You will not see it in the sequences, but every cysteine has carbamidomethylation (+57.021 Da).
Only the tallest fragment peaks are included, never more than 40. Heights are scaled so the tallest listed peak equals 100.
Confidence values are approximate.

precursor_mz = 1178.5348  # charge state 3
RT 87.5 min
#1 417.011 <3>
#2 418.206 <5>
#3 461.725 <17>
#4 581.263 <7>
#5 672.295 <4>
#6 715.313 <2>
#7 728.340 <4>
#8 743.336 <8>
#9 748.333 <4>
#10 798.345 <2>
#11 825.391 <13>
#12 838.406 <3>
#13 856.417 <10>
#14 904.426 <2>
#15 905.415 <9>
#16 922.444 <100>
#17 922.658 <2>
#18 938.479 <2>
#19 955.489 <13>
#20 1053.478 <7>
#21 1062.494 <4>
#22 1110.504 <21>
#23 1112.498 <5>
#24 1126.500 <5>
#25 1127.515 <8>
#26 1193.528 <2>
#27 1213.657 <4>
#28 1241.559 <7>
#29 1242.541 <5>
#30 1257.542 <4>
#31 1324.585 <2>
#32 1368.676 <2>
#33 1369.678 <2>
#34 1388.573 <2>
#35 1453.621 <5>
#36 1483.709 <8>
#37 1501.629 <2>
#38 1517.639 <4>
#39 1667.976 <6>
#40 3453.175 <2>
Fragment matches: 418.206 y3; 581.263 y4; 728.340 y5; 825.391 y6; 922.444 y7; 461.725 y7(2+); 1053.478 y8; 1110.504 y9; 1257.542 y10; 1388.573 y11; 1517.639 y12; 672.295 b5; 743.336 b6; 856.417 b7; 955.489 b8; 1368.676 b12; 1483.709 b13; 904.426 y7-18; 905.415 y7-17; 1324.585 y11-64; 1453.621 y12-64; 838.406 b7-18; 748.333 int PPFYNE; 1369.678 b12 isotope
Match: EIEHYALVGDQLDWTFVEMM(+15.99)GMPPFYNER
Probability correct: 0.65
Alternative assignments: EIEHYALVGDQLDWTFVEM(+15.99)MGMPPFYNER, probability 0.30
Localization is not certain.
Neutral mass: 3532.583 Da

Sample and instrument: Sample from Drosophila melanogaster. Sample conditions: material: flight muscle. Protease for the digest: trypsin. Instrument: Q Exactive HF; fragmentation: HCD.